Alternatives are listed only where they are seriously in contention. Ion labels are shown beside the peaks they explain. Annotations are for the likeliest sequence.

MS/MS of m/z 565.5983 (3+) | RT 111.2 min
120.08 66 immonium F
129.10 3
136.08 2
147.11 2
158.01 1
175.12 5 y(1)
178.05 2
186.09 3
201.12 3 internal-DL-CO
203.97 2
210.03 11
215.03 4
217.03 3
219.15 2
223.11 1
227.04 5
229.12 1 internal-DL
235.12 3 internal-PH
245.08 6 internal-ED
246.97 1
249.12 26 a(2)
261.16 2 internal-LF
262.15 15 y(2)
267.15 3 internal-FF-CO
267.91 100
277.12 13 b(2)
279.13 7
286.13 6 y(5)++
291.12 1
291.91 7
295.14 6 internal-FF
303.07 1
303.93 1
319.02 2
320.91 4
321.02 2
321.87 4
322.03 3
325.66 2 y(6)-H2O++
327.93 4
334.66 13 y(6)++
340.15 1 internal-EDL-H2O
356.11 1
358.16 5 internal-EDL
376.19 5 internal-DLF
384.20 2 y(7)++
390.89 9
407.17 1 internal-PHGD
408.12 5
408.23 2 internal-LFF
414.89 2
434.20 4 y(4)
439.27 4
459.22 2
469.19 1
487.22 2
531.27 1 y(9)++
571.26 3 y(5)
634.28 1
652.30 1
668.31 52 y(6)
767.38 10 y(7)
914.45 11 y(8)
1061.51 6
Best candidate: FEEDLFFVPHGDSR
Certainty: 0.99
Modifications: none | Theoretical neutral mass: 1693.7736 Da | Intensity explained: 56% | Cleavages seen: 9 of 13 | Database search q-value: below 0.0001 | Residues whose order the peaks leave open: F1-E2, E3-L5, G11-D12

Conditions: Proteins were digested with trypsin. Spectra from Q Exactive.